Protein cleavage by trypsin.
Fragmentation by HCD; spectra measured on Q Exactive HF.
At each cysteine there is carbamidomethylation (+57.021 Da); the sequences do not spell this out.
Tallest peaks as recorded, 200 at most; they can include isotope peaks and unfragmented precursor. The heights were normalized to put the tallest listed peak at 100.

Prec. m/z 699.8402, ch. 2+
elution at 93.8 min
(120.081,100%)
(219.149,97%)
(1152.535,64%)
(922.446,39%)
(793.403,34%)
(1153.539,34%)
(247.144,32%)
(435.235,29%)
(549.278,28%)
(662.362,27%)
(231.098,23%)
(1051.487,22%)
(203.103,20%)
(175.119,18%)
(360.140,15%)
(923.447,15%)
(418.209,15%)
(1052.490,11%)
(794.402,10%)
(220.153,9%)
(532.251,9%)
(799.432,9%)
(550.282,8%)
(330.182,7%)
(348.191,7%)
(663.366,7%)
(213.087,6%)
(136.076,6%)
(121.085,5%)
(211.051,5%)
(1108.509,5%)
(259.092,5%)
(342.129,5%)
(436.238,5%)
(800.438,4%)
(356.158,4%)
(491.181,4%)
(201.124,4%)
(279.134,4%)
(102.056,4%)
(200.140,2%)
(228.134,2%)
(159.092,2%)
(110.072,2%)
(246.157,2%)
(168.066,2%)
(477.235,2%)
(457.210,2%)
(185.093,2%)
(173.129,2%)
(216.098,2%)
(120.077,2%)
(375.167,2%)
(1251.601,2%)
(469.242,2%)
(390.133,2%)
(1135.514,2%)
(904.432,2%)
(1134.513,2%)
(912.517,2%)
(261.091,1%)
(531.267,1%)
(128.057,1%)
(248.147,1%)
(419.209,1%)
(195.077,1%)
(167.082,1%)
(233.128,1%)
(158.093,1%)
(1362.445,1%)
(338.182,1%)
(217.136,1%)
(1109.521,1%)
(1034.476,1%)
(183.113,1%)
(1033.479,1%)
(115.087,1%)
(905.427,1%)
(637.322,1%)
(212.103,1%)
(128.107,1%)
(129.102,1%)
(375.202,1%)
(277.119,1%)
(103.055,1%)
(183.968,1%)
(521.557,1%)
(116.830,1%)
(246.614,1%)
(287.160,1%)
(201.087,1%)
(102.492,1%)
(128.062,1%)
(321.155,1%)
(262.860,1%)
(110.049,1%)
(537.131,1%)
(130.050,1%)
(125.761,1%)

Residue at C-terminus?
Arginine [R].

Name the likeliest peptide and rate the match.
FVTEEMINPYR, probability 0.99

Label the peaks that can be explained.
y1 (175.119) | y2 (338.182) | y3 (435.235) | y4 (549.278) | y5 (662.362) | y6 (793.403) | y7 (922.446) | y8 (1051.487) | y9 (1152.535) | y10 (1251.601) | b2 (247.144) | b3 (348.191) | b4 (477.235) | y1-NH3 (158.093) | y2-NH3 (321.155) | y3-NH3 (418.209) | y4-H2O (531.267) | y4-NH3 (532.251) | y7-H2O (904.432) | y8-H2O (1033.479) | y9-NH3 (1135.514) | b3-H2O (330.182) | a2 (219.149) | int VT-CO (173.129) | int VT-H2O (183.113) | int IN-CO (200.140) | int VT (201.124) | int TE-CO (203.103) | int NP (212.103) | int TE-H2O (213.087) | int IN (228.134) | int TE (231.098) | int EE (259.092) | int EM (261.091) | int TEE-H2O (342.129) | int TEE (360.140) | int NPY (375.167) | int EEM (390.133) | int TEEM (491.181) | E immonium (102.056) | F immonium (120.081) | Y immonium (136.076) | F immonium iso1 (121.085) | a2 iso1 (220.153) | b2 iso1 (248.147) | y3-NH3 iso1 (419.209) | y3 iso1 (436.238) | y4 iso1 (550.282) | y5 iso1 (663.366) | y6 iso1 (794.402) | y7-H2O iso1 (905.427) | y7 iso1 (923.447) | y8-H2O iso1 (1034.476) | y8 iso1 (1052.490) | y9 iso1 (1153.539)

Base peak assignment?
You are looking at F immonium at m/z 120.081, which corresponds to the immonium ion of phenylalanine.

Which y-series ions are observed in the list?
y1, y2, y3, y4, y5, y6, y7, y8, y9 and y10.

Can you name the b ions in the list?
b2, b3 and b4.